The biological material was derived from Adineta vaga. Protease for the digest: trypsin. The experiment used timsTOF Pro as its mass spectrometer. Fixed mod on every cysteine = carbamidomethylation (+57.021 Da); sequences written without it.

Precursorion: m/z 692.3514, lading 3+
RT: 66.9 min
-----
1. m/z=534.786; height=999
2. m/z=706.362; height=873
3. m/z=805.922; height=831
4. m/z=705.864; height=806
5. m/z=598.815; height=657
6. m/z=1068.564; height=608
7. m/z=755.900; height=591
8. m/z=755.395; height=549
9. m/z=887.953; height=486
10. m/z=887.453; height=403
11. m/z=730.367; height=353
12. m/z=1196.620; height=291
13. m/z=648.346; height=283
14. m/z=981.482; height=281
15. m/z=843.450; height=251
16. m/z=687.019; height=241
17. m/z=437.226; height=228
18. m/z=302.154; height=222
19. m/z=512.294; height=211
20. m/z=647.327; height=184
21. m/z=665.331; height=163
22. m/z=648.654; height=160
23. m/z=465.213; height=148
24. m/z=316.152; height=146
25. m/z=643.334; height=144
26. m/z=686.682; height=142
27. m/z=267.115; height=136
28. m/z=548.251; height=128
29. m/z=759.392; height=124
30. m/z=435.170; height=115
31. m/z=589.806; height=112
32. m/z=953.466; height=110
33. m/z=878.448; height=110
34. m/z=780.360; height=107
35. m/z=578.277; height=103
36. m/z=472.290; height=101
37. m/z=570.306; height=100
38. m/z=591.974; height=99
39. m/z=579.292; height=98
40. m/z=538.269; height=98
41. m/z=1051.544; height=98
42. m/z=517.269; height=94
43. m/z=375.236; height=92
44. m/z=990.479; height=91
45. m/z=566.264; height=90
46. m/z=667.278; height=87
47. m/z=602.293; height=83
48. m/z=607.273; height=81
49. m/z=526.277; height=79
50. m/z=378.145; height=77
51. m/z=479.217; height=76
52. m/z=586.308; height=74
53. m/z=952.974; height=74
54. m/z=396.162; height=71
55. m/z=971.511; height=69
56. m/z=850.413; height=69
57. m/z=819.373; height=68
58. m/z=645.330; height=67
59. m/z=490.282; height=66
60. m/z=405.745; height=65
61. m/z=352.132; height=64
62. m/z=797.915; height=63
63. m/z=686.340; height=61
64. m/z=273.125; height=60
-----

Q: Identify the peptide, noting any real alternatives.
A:
  LGMYTVDVGAPQLSMHSIR, 99%

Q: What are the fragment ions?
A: 302.15 = b(3), 316.15 = int(TVD), 352.13 = int(GMY), 375.24 = y(3), 396.16 = int(MYT), 465.21 = b(4), 479.22 = int(YTVD), 512.29 = y(4), 526.28 = y(9)-NH3++, 534.79 = y(9)++, 538.27 = a(5), 548.25 = b(5)-H2O, 566.26 = b(5), 570.31 = y(10)++, 589.81 = y(11)-H2O++, 591.97 = y(16)+++, 598.82 = y(11)++, 643.33 = y(5), 647.33 = b(6)-H2O, 648.35 = y(12)++, 665.33 = b(6), 686.68 = p-NH3+++, 687.02 = p-NH3+++ isotope, 705.86 = y(13)++, 706.36 = y(13)++ isotope, 730.37 = y(6), 755.40 = y(14)++, 755.90 = y(14)++ isotope, 780.36 = b(7), 805.92 = y(15)++, 843.45 = y(7), 878.45 = y(16)-H2O++, 887.45 = y(16)++, 887.95 = y(16)++ isotope, 952.97 = y(17)++, 971.51 = y(8), 981.48 = y(18)++, 1051.54 = y(9)-NH3, 1068.56 = y(9), 1196.62 = y(11)